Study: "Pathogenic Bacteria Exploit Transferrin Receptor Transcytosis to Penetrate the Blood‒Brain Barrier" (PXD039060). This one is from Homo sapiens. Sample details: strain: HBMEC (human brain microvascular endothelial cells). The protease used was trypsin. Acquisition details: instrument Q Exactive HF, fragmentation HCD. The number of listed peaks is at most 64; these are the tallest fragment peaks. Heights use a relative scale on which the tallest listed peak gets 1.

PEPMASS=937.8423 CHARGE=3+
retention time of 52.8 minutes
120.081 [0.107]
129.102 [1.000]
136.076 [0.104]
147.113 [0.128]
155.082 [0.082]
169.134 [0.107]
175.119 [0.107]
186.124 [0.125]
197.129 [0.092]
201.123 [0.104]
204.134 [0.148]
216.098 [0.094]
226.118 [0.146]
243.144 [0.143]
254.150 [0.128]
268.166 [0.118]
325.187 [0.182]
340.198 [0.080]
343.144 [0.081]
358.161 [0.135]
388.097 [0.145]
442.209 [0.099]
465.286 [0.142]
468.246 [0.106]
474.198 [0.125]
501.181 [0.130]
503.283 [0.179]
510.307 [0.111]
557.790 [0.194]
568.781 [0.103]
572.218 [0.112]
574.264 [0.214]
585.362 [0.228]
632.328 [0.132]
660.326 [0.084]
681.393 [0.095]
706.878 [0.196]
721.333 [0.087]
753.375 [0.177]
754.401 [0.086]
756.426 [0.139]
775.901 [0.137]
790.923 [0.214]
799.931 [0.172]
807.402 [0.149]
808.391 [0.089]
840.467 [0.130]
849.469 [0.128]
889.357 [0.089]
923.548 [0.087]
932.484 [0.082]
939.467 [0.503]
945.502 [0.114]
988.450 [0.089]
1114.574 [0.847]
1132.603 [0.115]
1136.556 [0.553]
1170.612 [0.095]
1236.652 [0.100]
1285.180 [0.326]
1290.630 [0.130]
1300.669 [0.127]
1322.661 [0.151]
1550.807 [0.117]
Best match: no reliable match
Measured neutral mass: 2810.505 Da